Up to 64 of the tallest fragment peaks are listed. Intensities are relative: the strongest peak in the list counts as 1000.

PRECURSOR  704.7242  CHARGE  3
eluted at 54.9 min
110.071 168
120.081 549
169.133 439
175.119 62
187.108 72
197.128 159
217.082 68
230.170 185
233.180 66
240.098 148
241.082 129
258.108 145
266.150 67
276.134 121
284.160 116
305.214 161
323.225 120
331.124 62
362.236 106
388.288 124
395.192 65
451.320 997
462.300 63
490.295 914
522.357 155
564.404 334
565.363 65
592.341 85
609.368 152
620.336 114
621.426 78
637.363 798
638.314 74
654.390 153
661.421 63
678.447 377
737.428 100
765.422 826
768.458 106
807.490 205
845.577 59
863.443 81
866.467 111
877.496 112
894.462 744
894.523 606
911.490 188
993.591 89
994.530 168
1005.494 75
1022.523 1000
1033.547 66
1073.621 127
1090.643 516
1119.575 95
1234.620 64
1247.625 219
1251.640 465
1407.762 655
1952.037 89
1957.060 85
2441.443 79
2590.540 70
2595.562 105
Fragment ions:
120.081 Imm-F
169.133 int PV-CO
187.108 int VS
197.128 int PV
217.082 int SE
240.098 int QE-H2O
258.108 int QE
266.150 int PVS-H2O
276.134 int QF
284.160 int PVS
305.214 whole tag
331.124 int SEN
362.236 b1
451.320 y1
462.300 a2
490.295 b2
564.404 y2
609.368 a3
620.336 b3-NH3
637.363 b3
661.421 y3-NH3
678.447 y3
737.428 a4
765.422 b4
807.490 y4
866.467 a5
877.496 y5-NH3
894.462 b5
894.523 y5
993.591 y6
994.530 a6
1005.494 b6-NH3
1022.523 b6
1073.621 y7-NH3
1090.643 y7
1119.575 b7
Candidate sequences:
#1 (tmtpro)-GQFQEQPVSENLK(tmtpro) (99%)
PTMs: a TMTpro tag on the N-terminus and a TMTpro tag on K13 | Chemical formula: C81[13C]14H152N20[15N]4O29 | Precursor mass error: -0.0 ppm | Bonds covered: 12 of 12 | Neutral mass: 2111.151 Da | Order not fixed by the main ion series: none

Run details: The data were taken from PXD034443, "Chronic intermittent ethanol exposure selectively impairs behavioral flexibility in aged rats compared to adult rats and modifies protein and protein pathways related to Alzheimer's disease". Species sampled: Rattus norvegicus. Protease for the digest: trypsin. Acquisition instrument: Q Exactive HF.